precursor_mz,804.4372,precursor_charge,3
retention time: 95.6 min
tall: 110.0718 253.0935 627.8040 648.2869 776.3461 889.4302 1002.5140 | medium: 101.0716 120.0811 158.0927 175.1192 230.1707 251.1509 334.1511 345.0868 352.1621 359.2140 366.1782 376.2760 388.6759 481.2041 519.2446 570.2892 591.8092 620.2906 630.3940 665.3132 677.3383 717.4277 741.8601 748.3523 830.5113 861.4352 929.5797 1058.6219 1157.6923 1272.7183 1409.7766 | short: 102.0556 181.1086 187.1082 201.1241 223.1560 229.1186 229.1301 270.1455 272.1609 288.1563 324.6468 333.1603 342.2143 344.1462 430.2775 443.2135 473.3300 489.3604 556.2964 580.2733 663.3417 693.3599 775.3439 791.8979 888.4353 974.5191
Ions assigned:
- 101.0716: imm. Q
- 102.0556: imm. E
- 110.0718: imm. H
- 158.0927: y1-NH3
- 175.1192: y1
- 201.1241: internal-LS
- 223.1560: internal-LH-CO
- 229.1186: internal-VE
- 229.1301: y2-NH3
- 230.1707: cleaved tag
- 251.1509: internal-LH
- 253.0935: internal-HD
- 270.1455: internal-LSS-H2O
- 272.1609: internal-SLA
- 288.1563: internal-LSS
- 342.2143: y3-NH3
- 344.1462: internal-DVE
- 352.1621: internal-HDV
- 359.2140: b1
- 366.1782: internal-LHD
- 430.2775: y4
- 443.2135: internal-DVEV
- 481.2041: internal-HDVE
- 519.2446: b2
- 570.2892: b7++
- 620.2906: a3
- 627.8040: b8++
- 630.3940: y6
- 648.2869: b3
- 677.3383: b9++
- 717.4277: y7
- 741.8601: b10++
- 748.3523: a4
- 776.3461: b4
- 830.5113: y8
- 861.4352: a5
- 889.4302: b5
- 929.5797: y9
- 974.5191: a6
- 1002.5140: b6
- 1058.6219: y10
- 1157.6923: y11
- 1272.7183: y12
- 1409.7766: y13
Peptide: [+229.1629]-EC[+57.0215]EQILHDVEVLSSLALAR - 99%
PTMs: a TMT 6/10/11-plex tag on the N-terminus and carbamidomethylation on C2; Elemental formula: C101[13C]4H176N27[15N]O34S; Calculated mass: 2410.2729 Da; Error: +7.0 ppm; Intensity explained: 88%; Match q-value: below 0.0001; Protein match: Alpha-mannosidase 2C1 (Man2c1, Q91W89); Position in protein: 534-552; Measured neutral mass: 2410.290 Da

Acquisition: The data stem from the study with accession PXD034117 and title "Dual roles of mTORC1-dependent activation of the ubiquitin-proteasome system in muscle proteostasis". The biological source of the sample is Mus musculus. Sample conditions: material: skeletal muscle. The peptides result from digestion with trypsin. Which instrument? Q Exactive HF.